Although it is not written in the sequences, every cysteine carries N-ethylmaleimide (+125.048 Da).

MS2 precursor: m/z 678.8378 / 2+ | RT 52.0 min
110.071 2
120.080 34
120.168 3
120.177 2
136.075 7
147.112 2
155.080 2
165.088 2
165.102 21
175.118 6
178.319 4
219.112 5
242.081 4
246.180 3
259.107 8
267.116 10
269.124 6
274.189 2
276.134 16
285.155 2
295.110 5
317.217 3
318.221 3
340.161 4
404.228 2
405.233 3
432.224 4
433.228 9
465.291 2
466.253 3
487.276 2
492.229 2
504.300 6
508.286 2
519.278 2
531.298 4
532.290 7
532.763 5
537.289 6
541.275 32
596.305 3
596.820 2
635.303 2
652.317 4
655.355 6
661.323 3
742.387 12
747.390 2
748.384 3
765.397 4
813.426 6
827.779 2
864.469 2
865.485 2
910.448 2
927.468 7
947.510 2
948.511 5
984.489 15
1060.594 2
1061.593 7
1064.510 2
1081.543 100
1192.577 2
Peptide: FQPGNASFAYVR (confidence 99%)
Monoisotopic mass: 1355.6622 Da
Error: -0.9 ppm
Bond coverage: 9 of 11
Protein: FGENESH: predicted gene_18.20 protein (FGENESH: predicted gene_18.20, A0A0K3CR79)
Location: 55-66
Ion assignments:
110.071 2 ?
120.080 34 Imm-F
120.168 3 ?
120.177 2 ?
136.075 7 Imm-Y
147.112 2 ?
155.080 2 internal PG
165.088 2 ?
165.102 21 ?
175.118 6 y1
178.319 4 ?
219.112 5 internal FA
242.081 4 ?
246.180 3 ?
259.107 8 b2-NH3
267.116 10 ?
269.124 6 internal PGN
274.189 2 y2
276.134 16 b2
285.155 2 ?
295.110 5 ?
317.217 3 ?
318.221 3 ?
340.161 4 internal PGNA
404.228 2 ?
405.233 3 ?
432.224 4 ?
433.228 9 ?
465.291 2 ?
466.253 3 ?
487.276 2 ?
492.229 2 ?
504.300 6 ?
508.286 2 y4
519.278 2 ?
531.298 4 ?
532.290 7 ?
532.763 5 y10-NH3++
537.289 6 ?
541.275 32 y10++
596.305 3 ?
596.820 2 ?
635.303 2 ?
652.317 4 ?
655.355 6 y5
661.323 3 ?
742.387 12 y6
747.390 2 ?
748.384 3 ?
765.397 4 ?
813.426 6 y7
827.779 2 ?
864.469 2 ?
865.485 2 ?
910.448 2 y8-NH3
927.468 7 y8
947.510 2 ?
948.511 5 ?
984.489 15 y9
1060.594 2 ?
1061.593 7 ?
1064.510 2 y10-NH3
1081.543 100 y10
1192.577 2 y11-NH3

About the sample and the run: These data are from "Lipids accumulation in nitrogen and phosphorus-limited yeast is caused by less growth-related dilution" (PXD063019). The study's record names Yarrowia lipolytica and Rhodotorula toruloides. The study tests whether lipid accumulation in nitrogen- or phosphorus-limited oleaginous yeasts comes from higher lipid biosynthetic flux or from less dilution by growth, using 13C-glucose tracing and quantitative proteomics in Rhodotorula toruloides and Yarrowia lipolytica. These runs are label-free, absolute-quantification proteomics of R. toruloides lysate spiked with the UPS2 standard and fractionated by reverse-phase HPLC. Conditions of this sample: strain: IFO0880; material: cells; method: label-free data-dependent acquisition, Orbitrap Fusion Lumos. The protease used was trypsin. Frag. method: HCD.